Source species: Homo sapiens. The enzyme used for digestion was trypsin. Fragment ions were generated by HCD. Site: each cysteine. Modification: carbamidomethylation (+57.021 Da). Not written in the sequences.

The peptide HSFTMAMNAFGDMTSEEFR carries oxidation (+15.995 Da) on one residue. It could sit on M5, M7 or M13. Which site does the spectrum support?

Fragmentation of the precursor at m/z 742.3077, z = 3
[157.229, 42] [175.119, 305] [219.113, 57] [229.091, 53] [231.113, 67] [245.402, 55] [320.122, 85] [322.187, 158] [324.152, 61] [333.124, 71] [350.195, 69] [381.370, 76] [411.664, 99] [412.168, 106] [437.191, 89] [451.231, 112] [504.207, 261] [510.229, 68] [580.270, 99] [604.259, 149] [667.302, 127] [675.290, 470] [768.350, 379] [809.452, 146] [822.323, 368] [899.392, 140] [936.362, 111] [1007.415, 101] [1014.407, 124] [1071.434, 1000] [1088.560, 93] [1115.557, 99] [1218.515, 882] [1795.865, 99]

b5 at 604.259 and b6 at 675.290 will fit M7 but will not fit M5. ion(s): b7 at 822.323, y9 at 1071.434 and y10 at 1218.515 | fits: M7 | does not fit: M13. M7 is the modified position, so the peptide reads HSFTMAM(ox)NAFGDMTSEEFR.

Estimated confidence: 0.98
Labelled peaks: 175.119 [y1]; 219.113 [internal AF]; 320.122 [internal FGD]; 322.187 [y2]; 333.124 [internal AM(ox)N]; 411.664 [b7²⁺]; 451.231 [y3]; 504.207 [b9²⁺]; 580.270 [y4]; 604.259 [b5]; 667.302 [y5]; 675.290 [b6]; 768.350 [y6]; 822.323 [b7]; 899.392 [y7]; 936.362 [b8]; 1007.415 [b9]; 1014.407 [y8]; 1071.434 [y9]; 1218.515 [y10]